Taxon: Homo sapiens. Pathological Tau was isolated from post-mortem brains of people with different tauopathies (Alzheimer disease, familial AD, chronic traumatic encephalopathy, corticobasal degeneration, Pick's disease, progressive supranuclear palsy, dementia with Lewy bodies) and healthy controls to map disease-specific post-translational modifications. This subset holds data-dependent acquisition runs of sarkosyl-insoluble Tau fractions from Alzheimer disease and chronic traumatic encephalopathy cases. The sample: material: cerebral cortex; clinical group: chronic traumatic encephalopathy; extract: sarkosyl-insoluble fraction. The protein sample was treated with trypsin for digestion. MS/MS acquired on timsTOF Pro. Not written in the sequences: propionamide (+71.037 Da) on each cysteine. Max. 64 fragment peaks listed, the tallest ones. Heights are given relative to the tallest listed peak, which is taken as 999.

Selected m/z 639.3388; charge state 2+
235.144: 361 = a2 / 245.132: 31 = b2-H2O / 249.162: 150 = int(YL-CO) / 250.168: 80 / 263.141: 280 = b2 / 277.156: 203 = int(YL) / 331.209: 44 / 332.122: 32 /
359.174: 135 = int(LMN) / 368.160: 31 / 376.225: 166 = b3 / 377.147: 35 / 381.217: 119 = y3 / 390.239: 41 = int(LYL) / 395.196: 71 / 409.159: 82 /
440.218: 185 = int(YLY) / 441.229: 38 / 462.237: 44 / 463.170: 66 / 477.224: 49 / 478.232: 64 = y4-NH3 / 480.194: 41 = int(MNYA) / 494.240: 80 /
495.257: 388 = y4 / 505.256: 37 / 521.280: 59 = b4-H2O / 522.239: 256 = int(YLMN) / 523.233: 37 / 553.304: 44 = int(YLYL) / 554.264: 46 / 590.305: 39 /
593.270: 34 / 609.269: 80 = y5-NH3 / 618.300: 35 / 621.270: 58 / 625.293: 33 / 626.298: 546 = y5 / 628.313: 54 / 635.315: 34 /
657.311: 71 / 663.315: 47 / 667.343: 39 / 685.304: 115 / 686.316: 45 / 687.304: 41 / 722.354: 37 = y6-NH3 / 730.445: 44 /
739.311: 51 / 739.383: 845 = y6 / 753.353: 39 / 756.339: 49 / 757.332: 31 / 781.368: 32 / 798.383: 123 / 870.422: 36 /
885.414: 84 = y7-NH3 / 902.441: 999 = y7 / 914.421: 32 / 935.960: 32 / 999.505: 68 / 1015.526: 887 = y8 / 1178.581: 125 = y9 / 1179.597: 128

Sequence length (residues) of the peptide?
10 amino acid residues.

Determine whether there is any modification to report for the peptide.
No reportable modification.

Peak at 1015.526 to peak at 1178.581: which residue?
Peak-to-peak difference 163.055; matches tyrosine (Y), residue mass 163.063.

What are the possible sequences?
VYLYLMNYAK
Certainty: high

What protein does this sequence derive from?
AP-1 complex subunit beta-1 (AP1B1, Q10567), residues 69 to 78; number of other genes with the same peptide: 1.